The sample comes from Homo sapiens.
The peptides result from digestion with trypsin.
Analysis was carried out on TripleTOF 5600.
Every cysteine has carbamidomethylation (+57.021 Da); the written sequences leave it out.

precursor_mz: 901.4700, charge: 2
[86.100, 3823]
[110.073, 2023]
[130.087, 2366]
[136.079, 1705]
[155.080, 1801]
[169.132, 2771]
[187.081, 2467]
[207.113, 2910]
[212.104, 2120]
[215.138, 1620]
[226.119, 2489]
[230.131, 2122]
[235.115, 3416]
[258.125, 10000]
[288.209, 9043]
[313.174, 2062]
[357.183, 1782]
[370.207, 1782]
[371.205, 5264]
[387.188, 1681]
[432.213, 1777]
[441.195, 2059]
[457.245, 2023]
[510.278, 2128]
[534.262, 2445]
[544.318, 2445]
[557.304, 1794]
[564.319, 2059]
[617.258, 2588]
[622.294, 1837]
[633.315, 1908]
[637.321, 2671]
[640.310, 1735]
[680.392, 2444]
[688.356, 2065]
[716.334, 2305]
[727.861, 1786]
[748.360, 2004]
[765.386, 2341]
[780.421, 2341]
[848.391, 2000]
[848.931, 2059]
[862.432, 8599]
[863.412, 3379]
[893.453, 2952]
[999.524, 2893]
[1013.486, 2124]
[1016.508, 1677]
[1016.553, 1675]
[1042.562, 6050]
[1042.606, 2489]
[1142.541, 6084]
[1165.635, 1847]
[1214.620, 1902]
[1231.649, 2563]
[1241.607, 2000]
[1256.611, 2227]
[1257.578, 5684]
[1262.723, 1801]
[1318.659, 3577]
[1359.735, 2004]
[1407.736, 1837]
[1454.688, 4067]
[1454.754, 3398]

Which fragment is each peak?
- 258.125: b2
- 862.432: y7
- 371.205: b3
- 1318.659: y11
- 637.321: y5
- 617.258: internal-PQFED
- 1231.649: y10
- 130.087: y1-NH3
- 765.386: y6
- 230.131: a2
- 457.245: internal-ISQQ
- 748.360: y6-NH3
- 1214.620: y10-NH3
- 1165.635: b10
- 370.207: internal-QQI

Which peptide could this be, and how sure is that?
AWLISQQIPQFEDVK, probability 0.90